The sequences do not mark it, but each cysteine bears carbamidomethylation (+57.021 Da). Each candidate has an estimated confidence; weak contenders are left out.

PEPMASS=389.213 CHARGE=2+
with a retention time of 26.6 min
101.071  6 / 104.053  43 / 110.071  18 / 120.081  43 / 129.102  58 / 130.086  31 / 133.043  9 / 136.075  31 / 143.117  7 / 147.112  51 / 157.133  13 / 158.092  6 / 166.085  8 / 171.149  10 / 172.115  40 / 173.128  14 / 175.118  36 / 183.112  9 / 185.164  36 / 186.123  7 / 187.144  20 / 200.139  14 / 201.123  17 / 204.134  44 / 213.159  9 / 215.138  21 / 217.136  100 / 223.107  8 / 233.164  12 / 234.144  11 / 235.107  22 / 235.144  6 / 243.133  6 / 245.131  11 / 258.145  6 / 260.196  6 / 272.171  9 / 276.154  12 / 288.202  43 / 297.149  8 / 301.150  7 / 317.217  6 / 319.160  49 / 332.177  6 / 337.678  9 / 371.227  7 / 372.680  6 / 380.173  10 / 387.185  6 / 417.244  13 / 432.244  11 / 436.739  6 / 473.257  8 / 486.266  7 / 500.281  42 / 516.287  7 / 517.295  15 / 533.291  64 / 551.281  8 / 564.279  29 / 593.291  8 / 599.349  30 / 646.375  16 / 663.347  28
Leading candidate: MITIDGK
Chance of being right: 0.98
Competing matches: n/a
PTMs: none
Calculated mass: 776.4102 Da
Measured neutral mass: 776.411 Da
Residues whose order the peaks leave open: none
Peak annotations:
y1: 147.112
y2: 204.134
y3: 319.160
y4: 432.244
y5: 533.291
y6: 646.375
b2: 245.131
y1-18: 129.102
y1-17: 130.086
y2-18: 186.123
y3-18: 301.150
y5-18^2+: 258.145
a2: 217.136
int TIDG: 387.185
imm M: 104.053

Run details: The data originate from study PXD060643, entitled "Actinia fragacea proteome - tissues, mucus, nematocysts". Origin (species): Actinia fragacea. The sample: material: nematocysts; extract: SDT buffer protein extract, trypsin digest. The digesting enzyme was trypsin. Spectrometer: Q Exactive HF.